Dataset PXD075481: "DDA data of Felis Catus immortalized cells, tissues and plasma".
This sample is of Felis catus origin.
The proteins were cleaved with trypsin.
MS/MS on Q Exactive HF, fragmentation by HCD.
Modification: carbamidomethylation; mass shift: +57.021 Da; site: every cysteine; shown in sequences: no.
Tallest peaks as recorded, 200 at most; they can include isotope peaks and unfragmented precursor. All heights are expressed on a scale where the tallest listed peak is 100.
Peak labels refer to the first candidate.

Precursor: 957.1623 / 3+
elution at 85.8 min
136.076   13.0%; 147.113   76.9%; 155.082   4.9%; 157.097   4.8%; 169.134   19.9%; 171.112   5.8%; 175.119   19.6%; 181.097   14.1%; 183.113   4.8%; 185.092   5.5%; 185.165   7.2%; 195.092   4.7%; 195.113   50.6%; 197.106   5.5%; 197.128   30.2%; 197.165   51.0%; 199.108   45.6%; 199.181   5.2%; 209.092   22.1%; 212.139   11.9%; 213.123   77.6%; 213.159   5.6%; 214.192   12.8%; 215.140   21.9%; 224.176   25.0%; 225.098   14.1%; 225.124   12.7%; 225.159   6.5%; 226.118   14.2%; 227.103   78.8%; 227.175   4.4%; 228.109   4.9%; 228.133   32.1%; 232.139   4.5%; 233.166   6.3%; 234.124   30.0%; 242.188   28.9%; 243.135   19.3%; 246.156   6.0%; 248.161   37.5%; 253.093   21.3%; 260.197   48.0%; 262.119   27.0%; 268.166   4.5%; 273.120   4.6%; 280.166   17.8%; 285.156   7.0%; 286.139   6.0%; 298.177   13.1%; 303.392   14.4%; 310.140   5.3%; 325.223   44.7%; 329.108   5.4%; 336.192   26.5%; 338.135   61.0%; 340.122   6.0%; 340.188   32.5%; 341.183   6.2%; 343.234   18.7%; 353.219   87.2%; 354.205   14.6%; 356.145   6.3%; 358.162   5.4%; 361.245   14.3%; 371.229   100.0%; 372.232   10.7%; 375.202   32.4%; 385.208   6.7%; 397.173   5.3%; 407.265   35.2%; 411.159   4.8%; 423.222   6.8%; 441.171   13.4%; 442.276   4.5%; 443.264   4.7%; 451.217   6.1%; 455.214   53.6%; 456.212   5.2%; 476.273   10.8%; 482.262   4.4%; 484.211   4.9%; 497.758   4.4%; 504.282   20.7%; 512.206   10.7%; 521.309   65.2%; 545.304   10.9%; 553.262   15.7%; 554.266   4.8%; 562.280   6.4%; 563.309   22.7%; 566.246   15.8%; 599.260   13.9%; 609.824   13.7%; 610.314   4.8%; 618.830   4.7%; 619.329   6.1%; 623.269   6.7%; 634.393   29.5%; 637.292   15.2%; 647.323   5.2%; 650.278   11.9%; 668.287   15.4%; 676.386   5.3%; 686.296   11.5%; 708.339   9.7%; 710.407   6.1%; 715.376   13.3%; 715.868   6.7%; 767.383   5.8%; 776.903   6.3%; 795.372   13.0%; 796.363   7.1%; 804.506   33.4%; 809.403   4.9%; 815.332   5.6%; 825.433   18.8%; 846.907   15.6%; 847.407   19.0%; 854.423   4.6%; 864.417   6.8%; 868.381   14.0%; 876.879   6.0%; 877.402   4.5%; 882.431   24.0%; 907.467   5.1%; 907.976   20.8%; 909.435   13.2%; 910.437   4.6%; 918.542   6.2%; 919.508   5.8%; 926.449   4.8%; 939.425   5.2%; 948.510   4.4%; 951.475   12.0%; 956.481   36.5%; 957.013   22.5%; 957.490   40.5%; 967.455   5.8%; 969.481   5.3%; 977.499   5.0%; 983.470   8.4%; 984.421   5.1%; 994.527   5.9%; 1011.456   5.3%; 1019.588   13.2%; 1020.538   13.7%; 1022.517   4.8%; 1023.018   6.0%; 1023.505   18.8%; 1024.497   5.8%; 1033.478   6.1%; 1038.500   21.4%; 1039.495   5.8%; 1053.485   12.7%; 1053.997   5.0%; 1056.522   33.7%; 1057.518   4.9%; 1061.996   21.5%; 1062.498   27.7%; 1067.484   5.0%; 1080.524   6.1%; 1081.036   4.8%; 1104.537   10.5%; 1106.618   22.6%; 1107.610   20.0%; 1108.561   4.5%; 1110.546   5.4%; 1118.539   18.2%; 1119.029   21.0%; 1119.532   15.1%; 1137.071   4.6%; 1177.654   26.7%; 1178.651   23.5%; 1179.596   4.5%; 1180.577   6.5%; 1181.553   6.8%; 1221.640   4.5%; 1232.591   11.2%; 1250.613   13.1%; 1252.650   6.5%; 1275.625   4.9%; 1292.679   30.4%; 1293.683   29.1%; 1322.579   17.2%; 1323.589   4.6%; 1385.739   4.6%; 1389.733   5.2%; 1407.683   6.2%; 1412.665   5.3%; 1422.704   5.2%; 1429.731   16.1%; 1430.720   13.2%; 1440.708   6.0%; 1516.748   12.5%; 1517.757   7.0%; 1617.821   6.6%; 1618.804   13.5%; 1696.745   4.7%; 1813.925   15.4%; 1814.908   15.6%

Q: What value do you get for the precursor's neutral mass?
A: Taking the proton mass 1.00728 off the m/z and then multiplying by 3 gives 2868.465 Da.

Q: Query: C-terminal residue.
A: Lysine, i.e. K.

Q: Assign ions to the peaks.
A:
* 147.11 = y1+
* 260.20 = y2+
* 407.27 = y3+
* 521.31 = y4+
* 634.39 = y5+
* 804.51 = y7+
* 918.54 = y8+
* 1019.59 = y9+
* 1106.62 = y10+
* 1177.65 = y11+
* 1292.68 = y12+
* 1429.73 = y13+
* 715.38 = y13++
* 1617.82 = y15+
* 1813.93 = y17+
* 907.47 = y17++
* 1080.52 = y21++
* 1137.07 = y22++
* 242.19 = b2+
* 371.23 = b3+
* 710.41 = b6+
* 825.43 = b7+
* 969.48 = b9+
* 1056.52 = b10+
* 1252.65 = b12+
* 1440.71 = b14+
* 846.91 = b16++
* 882.43 = b17++
* 1033.48 = b20++
* 1062.00 = b21++
* 1118.54 = b22++
* 504.28 = y4-NH3+
* 545.30 = y10-NH3++
* 224.18 = b2-H2O+
* 225.16 = b2-NH3+
* 353.22 = b3-H2O+
* 354.21 = b3-NH3+
* 1038.50 = b10-H2O+
* 1422.70 = b14-H2O+
* 967.46 = b19-H2O++
* 1053.49 = b21-NH3++
* 214.19 = a2+
* 343.23 = a3+
* 951.48 = prec-NH3+++
* 157.10 = int(SP-CO)
* 169.13 = int(PV-CO)
* 171.11 = int(GL)
* 185.09 = int(SP)
* 197.13 = int(PV)
* 199.11 = int(EP-CO)
* 199.18 = int(LI-CO)
* 209.09 = int(EP-H2O)
* 215.14 = int(IE-CO)
* 225.10 = int(SH)
* 225.12 = int(IE-H2O)
* 227.10 = int(EP)
* 227.18 = int(LI)
* 228.13 = int(IN)
* 234.12 = int(NF-CO)
* 243.14 = int(IE)
* 253.09 = int(HD)
* 262.12 = int(NF)
* 273.12 = int(TNG)
* 280.17 = int(PVT-H2O)
* 285.16 = int(NGL)
* 286.14 = int(LDG)
* 298.18 = int(PVT)
* 338.14 = int(EPE-H2O)
* 340.19 = int(IEP)
* 356.15 = int(EPE)
* 358.16 = int(ELD)
* 375.20 = int(INF)
* 385.21 = int(SPVT)
* 411.16 = int(SHDA)
* 441.17 = int(TSHD)
* 455.21 = int(PELD)
* 637.29 = int(PVTSHD)
* 372.23 = b3+ M+1
* 847.41 = b16++ M+1
* 1039.50 = b10-H2O+ M+1
* 1057.52 = b10+ M+1
* 1062.50 = b21++ M+1
* 1178.65 = y11+ M+1
* 1293.68 = y12+ M+1

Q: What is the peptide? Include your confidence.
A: KIEPELDGSSPVTSHDASTNGLINFIK (confidence 99%)

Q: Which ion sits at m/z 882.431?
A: The m/z 882.431 peak is b17++, meaning the first 17 residues (KIEPELDGSSPVTSHDA), charge 2+.

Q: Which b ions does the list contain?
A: b2, b3, b6, b7, b9, b10, b12, b14, b16, b17, b20, b21 and b22.

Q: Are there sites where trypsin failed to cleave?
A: Missed sites: 1, after K1.